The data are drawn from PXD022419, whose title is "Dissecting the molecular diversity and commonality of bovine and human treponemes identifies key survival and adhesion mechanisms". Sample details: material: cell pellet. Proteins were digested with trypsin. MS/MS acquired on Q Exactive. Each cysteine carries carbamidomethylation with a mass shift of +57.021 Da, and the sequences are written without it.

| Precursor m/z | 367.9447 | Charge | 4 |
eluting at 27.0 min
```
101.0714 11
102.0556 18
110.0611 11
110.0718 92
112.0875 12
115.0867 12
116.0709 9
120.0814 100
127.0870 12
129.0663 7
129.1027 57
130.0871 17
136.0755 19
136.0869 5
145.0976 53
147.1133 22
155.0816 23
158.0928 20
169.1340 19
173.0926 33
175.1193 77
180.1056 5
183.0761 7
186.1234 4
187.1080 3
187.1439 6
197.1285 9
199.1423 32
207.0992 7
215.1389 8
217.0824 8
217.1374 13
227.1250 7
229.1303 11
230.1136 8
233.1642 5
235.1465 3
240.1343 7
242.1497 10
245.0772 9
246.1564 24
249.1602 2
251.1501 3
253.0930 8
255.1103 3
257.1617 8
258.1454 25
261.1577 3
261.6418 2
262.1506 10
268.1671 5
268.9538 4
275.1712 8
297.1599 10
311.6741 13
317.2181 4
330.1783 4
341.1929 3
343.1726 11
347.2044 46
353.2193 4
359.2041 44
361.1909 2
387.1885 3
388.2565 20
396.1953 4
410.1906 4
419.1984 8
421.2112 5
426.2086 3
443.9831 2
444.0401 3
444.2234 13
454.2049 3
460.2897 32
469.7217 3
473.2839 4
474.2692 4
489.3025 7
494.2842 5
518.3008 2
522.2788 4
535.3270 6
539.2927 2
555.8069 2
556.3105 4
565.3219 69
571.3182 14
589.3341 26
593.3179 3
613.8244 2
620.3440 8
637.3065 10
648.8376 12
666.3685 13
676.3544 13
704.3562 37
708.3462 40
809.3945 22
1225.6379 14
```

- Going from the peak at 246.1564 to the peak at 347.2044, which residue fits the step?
  The interval measures 101.0480 and matches threonine (T), residue mass 101.0477.

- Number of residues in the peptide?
  Number of residues: 13.

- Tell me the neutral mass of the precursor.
  Multiplying (m/z − 1.00728) by 4 gives a neutral mass of 1467.750 Da.

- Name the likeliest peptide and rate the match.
  ATADRLHDELTAR, very high

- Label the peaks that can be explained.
  102.0556 E immonium | 110.0718 H immonium | 112.0875 R-NH3 immonium | 145.0976 a2 | 155.0816 b2-H2O | 158.0928 y1-NH3 | 173.0926 b2 | 175.1193 y1 | 229.1303 y2-NH3 | 246.1564 y2 | 330.1783 y3-NH3 | 343.1726 internal ADR | 347.2044 y3 | 421.2112 y7(2+) | 444.2234 internal TADR | 460.2897 y4 | 522.2788 internal DRLH | 555.8069 y9(2+) | 571.3182 y5-H2O | 589.3341 y5 | 648.8376 y11(2+) | 704.3562 y6 | 1225.6379 y10

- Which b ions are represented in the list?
  b2.